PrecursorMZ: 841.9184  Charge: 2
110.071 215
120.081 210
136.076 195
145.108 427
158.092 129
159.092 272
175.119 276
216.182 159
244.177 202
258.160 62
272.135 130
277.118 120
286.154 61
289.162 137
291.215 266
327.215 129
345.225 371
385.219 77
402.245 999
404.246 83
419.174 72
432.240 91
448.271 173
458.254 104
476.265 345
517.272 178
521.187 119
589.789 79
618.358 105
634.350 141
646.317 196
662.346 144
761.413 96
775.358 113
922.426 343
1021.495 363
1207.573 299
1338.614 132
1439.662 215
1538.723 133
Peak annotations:
m/z 175.12: y1
m/z 289.16: y3
m/z 402.25: y4
m/z 517.27: y5
m/z 646.32: y6
m/z 775.36: y7
m/z 922.43: y8
m/z 1021.50: y9
m/z 1207.57: y10
m/z 1338.61: y11
m/z 1439.66: y12
m/z 244.18: b1
m/z 345.23: b2
m/z 476.27: b3
m/z 662.35: b4
m/z 761.41: b5
m/z 158.09: y1-NH3
m/z 272.14: y3-NH3
m/z 385.22: y4-NH3
m/z 327.22: b2-H2O
m/z 458.25: b3-H2O
m/z 216.18: a1
m/z 448.27: a3
m/z 634.35: a4
m/z 258.16: int(WV-CO)
m/z 277.12: int(FE)
m/z 286.15: int(WV)
m/z 419.17: int(TMW)
m/z 521.19: int(FEED)
m/z 120.08: F immonium
m/z 159.09: W immonium
m/z 145.11: whole tag
Proposed peptide: (itraq4)-VTMWVFEEDIGGR
ID confidence: very high
Not ruled out: none found
Formula: C73[13C]3H115N18[15N]O22S
Precursor mass error: -2.0 ppm
Matched intensity: 85%
Backbone bonds with an ion: 11 of 12
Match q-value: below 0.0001
Taxon: Mus musculus
Neutral mass: 1681.822 Da

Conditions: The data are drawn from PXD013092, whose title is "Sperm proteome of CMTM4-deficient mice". The material is from Mus musculus. Conditions of this sample: material: sperm; itraq mix: Cmtm4 knockout and wild type. Digestion was done with trypsin. What were the spectra measured on? Q Exactive.